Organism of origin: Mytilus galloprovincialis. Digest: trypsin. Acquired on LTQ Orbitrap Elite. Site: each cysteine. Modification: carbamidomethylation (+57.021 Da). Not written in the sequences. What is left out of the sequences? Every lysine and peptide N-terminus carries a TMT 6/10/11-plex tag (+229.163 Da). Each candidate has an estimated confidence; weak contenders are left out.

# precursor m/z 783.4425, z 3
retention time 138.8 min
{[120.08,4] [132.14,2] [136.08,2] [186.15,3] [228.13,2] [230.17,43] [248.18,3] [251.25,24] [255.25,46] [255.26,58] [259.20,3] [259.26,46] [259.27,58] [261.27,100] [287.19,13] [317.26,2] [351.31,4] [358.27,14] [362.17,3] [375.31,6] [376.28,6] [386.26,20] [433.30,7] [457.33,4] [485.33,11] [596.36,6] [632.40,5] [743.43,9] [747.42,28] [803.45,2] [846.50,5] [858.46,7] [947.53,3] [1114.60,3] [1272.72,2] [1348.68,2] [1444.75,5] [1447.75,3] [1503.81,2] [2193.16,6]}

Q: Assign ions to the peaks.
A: 120.08 = imm F, 136.08 = imm Y, 230.17 = intact tag, 259.20 = a1, 287.19 = b1, 358.27 = a2, 362.17 = int VFD, 376.28 = y1, 386.26 = b2, 433.30 = y2, 457.33 = a3, 485.33 = b3, 596.36 = y3, 632.40 = b4, 743.43 = y4, 747.42 = b5, 803.45 = b11++, 846.50 = b6, 858.46 = y5, 947.53 = b7

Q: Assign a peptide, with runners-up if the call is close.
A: GVVFDVTEGKDFYGK
Confidence: very strong

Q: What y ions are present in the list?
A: y1, y2, y3, y4 and y5.